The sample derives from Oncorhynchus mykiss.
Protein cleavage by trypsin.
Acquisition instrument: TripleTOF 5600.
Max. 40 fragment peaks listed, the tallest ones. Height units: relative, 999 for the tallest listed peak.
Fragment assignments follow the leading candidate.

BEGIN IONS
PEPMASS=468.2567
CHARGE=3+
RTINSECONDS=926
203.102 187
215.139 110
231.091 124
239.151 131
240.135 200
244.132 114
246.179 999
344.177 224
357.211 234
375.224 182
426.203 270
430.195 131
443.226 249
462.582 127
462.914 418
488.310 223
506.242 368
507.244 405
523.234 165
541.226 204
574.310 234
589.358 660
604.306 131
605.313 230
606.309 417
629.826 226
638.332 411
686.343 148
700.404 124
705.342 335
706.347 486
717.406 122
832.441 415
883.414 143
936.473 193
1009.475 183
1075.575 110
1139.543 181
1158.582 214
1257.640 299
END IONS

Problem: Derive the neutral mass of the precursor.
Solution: (m/z − 1.00728) × 3 = 1401.748 Da.

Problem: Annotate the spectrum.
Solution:
246.179: y2
375.224: y3
488.310: y4
589.358: y5
717.406: y6
832.441: y7
1075.575: y9
443.226: b4
686.343: b6
357.211: y3-H2O
1257.640: y11-NH3
239.151: b2-H2O
240.135: b2-NH3
426.203: b4-NH3
462.582: precursor-NH3 3+
215.139: int TI
430.195: int ADKD

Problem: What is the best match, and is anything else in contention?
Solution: KQADKDQTIEVK (very high)

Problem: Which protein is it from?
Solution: Cytochrome P450 3A27 (cyp3a27, O42563), residues 163 to 174 (other genes whose proteins hold it: 6).

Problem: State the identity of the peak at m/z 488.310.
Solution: The ion observed at m/z 488.310 is y4. It represents the last 4 residues (IEVK), charge 1+.

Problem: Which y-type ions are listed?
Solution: y2, y3, y4, y5, y6, y7 and y9.